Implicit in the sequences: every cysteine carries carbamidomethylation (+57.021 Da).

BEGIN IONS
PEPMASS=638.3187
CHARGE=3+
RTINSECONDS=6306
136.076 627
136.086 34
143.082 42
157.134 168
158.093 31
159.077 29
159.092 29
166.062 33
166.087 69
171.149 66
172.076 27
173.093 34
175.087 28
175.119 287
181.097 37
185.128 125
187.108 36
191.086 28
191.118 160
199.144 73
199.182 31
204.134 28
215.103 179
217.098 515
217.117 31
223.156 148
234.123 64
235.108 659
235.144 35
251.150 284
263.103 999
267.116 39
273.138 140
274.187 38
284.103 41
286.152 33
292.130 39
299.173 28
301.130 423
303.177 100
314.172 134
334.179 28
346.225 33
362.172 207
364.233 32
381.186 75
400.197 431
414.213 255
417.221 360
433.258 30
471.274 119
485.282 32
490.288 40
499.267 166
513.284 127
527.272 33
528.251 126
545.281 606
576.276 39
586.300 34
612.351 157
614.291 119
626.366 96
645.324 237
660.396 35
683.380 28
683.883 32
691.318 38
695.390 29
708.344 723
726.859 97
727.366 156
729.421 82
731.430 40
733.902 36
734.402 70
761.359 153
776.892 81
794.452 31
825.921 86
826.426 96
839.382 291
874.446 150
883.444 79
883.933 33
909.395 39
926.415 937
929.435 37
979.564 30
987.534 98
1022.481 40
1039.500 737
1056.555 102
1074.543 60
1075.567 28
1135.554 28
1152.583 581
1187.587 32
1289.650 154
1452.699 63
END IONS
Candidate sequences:
1) FDVVYHLLSMYQNQR: 99%
Intensity explained: 80%; Backbone bonds with an ion: 14 of 14; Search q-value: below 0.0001; Source protein: NADH-quinone oxidoreductase chain 5 (nqo5, P29917); Precursor neutral mass: 1911.934 Da; Residues whose order the peaks leave open: none
Annotation: 136.076 -> immonium Y | 158.093 -> y1-NH3+ | 171.149 -> int. VV-CO | 175.119 -> y1+ | 187.108 -> int. DV-CO | 199.144 -> int. VV | 215.103 -> int. DV | 223.156 -> int. HL-CO | 235.108 -> a2+ | 251.150 -> int. HL | 263.103 -> b2+ | 273.138 -> y4++ | 286.152 -> y2-NH3+ | 292.130 -> int. YQ | 301.130 -> int. YH | 303.177 -> y2+ | 314.172 -> int. DVV | 334.179 -> a3+ | 362.172 -> b3+ | 364.233 -> int. HLL | 381.186 -> b6++ | 400.197 -> y3-NH3+ | 414.213 -> int. YHL | 417.221 -> y3+ | 499.267 -> int. VVYH | 513.284 -> int. VYHL | 527.272 -> y4-H2O+ | 528.251 -> y4-NH3+ | 545.281 -> y4+ | 645.324 -> y10++ | 691.318 -> y5-NH3+ | 708.344 -> y5+ | 726.859 -> y11++ | 727.366 -> y11++ M+1 | 761.359 -> b6+ | 825.921 -> y13++ | 826.426 -> y13++ M+1 | 839.382 -> y6+ | 874.446 -> b7+ | 883.444 -> y14++ | 909.395 -> y7-NH3+ | 926.415 -> y7+ | 987.534 -> b8+ | 1022.481 -> y8-NH3+ | 1039.500 -> y8+ | 1056.555 -> b9-H2O+ | 1074.543 -> b9+ | 1135.554 -> y9-NH3+ | 1152.583 -> y9+ | 1187.587 -> b10-H2O+ | 1289.650 -> y10+ | 1452.699 -> y11+

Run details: The sample under study is from Paracoccus denitrificans PD1222. Sample details: strain: PD1222; material: cells; time: mid-exponential phase; extract: SDS lysate, tryptic peptides (SP3). Digestion: trypsin. Instrument | Q Exactive.